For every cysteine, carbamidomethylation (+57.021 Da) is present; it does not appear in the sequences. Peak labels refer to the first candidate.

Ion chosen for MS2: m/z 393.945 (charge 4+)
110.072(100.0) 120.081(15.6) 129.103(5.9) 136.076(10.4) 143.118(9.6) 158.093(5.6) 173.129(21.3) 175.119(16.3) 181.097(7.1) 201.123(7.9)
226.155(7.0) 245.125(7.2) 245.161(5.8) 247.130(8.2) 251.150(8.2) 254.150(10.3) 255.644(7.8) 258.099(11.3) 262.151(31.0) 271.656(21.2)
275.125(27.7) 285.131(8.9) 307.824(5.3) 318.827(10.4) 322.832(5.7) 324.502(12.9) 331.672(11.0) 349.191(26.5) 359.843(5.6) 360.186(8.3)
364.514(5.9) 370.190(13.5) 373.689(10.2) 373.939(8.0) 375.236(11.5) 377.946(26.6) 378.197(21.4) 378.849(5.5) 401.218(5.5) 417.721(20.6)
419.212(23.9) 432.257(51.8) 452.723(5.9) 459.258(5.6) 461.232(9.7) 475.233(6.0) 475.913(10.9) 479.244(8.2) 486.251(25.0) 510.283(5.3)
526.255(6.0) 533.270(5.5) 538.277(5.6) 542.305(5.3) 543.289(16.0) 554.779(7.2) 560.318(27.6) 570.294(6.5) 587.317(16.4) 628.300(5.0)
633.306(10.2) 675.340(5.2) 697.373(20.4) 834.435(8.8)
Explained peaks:
110.072 → imm. H
432.257 → y4
262.151 → y2
275.125 → int. HH
560.318 → y5
377.946 → parent-CH4SO++++
349.191 → y6++
486.251 → y8++
419.212 → y10+++
378.197 → parent-CH4SO++++ isotope
173.129 → int. LS-CO
271.656 → y5-H2O++
417.721 → y7++
697.373 → y6
175.119 → y1
543.289 → y5-NH3
120.081 → imm. F
370.190 → y9+++
324.502 → y8+++
375.236 → y3
475.913 → y12+++
254.150 → b3-CH4SO
834.435 → y7
247.130 → int. HH-CO
201.123 → int. LS
554.779 → y9++
245.125 → y2-NH3
538.277 → b5-CH4SO
158.093 → y1-NH3
401.218 → b4-CH4SO
542.305 → y5-H2O
675.340 → b6-CH4SO
Interpretation: M(ox)GLFHHHHQGLSR
ID confidence: 0.99
Mods: oxidation on M1; Chemical formula: C68H101N25O17S; Monoisotopic mass: 1571.7528 Da; From protein: Rab11 family-interacting protein 5 (RAB11FIP5, Q9BXF6)

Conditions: The sample was prepared from Homo sapiens. The proteins underwent trypsin digestion. Fragmentation mode: HCD.